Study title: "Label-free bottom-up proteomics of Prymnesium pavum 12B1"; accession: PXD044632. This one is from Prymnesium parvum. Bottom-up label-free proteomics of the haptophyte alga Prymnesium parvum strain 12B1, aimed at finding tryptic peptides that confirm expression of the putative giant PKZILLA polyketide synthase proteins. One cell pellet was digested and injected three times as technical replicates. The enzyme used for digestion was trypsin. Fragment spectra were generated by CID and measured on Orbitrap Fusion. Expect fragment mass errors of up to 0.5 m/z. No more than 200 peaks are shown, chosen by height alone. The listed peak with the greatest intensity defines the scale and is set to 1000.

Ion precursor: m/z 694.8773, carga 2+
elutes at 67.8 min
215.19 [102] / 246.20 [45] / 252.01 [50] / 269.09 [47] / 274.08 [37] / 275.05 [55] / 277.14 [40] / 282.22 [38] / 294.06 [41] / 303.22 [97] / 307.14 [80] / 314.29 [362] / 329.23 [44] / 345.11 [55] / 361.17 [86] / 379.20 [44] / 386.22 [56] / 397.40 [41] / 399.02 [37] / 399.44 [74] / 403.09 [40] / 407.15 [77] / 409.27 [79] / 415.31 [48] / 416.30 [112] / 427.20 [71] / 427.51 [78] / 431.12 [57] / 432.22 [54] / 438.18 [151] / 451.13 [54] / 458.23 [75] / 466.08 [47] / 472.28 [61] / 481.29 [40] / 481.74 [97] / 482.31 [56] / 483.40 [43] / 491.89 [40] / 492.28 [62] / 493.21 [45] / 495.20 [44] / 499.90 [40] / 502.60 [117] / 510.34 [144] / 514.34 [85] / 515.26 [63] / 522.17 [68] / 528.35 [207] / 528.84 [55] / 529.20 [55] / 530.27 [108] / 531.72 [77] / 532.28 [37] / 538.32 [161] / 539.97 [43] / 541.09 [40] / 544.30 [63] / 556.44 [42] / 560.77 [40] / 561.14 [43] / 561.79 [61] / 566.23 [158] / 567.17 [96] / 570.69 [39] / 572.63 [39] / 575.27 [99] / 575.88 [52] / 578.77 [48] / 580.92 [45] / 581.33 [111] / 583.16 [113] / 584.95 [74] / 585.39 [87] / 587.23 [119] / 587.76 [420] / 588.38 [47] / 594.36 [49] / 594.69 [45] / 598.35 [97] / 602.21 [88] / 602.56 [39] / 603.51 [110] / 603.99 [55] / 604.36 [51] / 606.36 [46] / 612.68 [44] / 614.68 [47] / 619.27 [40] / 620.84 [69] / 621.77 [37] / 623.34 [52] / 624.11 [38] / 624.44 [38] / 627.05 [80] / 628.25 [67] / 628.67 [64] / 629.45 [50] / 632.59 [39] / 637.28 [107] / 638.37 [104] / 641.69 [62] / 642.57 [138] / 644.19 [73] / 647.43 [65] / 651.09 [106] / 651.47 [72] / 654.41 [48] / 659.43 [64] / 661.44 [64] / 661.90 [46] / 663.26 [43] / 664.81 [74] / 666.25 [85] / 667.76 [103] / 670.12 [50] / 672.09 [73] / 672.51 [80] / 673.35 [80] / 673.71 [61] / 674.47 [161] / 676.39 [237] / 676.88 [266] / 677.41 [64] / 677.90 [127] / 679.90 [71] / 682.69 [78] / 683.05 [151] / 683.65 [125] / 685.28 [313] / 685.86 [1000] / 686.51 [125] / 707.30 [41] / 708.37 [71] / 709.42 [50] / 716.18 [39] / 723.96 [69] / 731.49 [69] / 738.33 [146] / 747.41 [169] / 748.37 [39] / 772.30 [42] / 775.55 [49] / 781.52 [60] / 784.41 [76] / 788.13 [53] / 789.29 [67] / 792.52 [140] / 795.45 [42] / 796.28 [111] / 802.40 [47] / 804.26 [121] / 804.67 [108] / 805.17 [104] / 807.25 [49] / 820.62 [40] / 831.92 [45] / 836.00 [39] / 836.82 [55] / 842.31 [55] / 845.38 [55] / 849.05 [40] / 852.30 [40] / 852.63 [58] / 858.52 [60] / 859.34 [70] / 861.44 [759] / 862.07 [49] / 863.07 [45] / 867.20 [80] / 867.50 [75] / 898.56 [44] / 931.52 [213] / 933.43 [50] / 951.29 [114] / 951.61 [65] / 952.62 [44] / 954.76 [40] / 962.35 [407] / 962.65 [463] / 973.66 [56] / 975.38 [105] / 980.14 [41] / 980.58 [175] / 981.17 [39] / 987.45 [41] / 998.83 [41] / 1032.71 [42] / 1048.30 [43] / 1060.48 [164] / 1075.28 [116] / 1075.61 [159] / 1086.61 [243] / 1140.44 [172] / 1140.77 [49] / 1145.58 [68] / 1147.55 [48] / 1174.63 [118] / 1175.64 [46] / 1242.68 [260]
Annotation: 215.19 = b2, 246.20 = y2, 303.22 = y3, 314.29 = b3, 409.27 = b4-H2O, 416.30 = y4, 481.74 = y10++, 510.34 = b5-H2O, 528.35 = b5, 530.27 = y5, 538.32 = y11++, 585.39 = b6, 587.76 = y12++, 685.86 = prec-H2O++, 747.41 = y7, 748.37 = y7 iso1, 784.41 = b8-H2O, 802.40 = b8, 861.44 = y9, 962.65 = y10, 1075.61 = y11, 1086.61 = b11, 1174.63 = y12, 1175.64 = y12 iso1, 1242.68 = b13
Proposed peptide: TIVITGGC[+57.0215]GNLGVK (near certain)
PTMs: carbamidomethylation on C8 | Molecular formula: C59H105N17O19S | Theoretical neutral mass: 1387.7493 Da | Matched intensity: 29% | Bond coverage: 12 of 13 | Source protein: NAD-dependent epimerase/dehydratase domain-containing protein (AB1Y20_001717, A0AB34KD96) | Protein positions: 29-42 | Residues whose order the peaks leave open: T1-I2